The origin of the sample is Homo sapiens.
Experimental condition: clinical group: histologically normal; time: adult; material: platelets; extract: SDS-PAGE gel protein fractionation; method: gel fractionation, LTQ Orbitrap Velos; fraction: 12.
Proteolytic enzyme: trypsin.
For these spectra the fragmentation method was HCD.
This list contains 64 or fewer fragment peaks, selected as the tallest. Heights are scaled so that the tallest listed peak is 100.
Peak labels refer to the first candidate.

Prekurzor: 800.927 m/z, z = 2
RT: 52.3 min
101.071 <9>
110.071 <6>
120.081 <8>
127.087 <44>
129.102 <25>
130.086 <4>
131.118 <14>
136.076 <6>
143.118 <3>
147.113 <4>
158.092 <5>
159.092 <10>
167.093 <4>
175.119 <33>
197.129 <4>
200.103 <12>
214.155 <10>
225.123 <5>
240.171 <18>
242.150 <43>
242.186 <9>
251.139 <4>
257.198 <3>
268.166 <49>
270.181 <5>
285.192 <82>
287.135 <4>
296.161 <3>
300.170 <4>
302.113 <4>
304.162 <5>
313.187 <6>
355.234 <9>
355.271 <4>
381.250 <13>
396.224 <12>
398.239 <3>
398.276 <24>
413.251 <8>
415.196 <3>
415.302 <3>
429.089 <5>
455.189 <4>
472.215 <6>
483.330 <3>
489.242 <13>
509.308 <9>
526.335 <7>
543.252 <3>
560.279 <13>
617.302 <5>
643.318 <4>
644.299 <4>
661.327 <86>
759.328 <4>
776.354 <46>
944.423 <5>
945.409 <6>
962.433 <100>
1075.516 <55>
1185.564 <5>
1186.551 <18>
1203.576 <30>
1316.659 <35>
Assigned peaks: 175.12 [y1+]; 304.16 [y2+]; 489.24 [y4+]; 560.28 [y5+]; 661.33 [y6+]; 776.35 [y7+]; 962.43 [y8+]; 1075.52 [y9+]; 1203.58 [y10+]; 1316.66 [y11+]; 285.19 [b2+]; 398.28 [b3+]; 526.34 [b4+]; 413.25 [b6++]; 158.09 [y1-NH3+]; 287.14 [y2-NH3+]; 415.20 [y3-NH3+]; 472.22 [y4-NH3+]; 543.25 [y5-NH3+]; 643.32 [y6-H2O+]; 644.30 [y6-NH3+]; 759.33 [y7-NH3+]; 944.42 [y8-H2O+]; 945.41 [y8-NH3+]; 1185.56 [y10-H2O+]; 1186.55 [y10-NH3+]; 268.17 [b2-NH3+]; 381.25 [b3-NH3+]; 509.31 [b4-NH3+]; 129.10 [a1+]; 257.20 [a2+]; 214.16 [int. LQ-CO]; 242.15 [int. LQ]; 242.19 [int. KL]; 300.17 [int. IW]; 302.11 [int. WD]; 355.23 [int. LQI]; 483.33 [int. KLQI]; 101.07 [immonium Q]; 159.09 [immonium W]
Match: [Carbamyl]-IKLQIWDTAGQER (low); [Carbamyl]-IKLQLWDTAGQER (very low); [Carbamyl]-IKIQLWDTAGQER (very low)
The sequence fits with Ile and with Leu.
Measured neutral mass: 1599.839 Da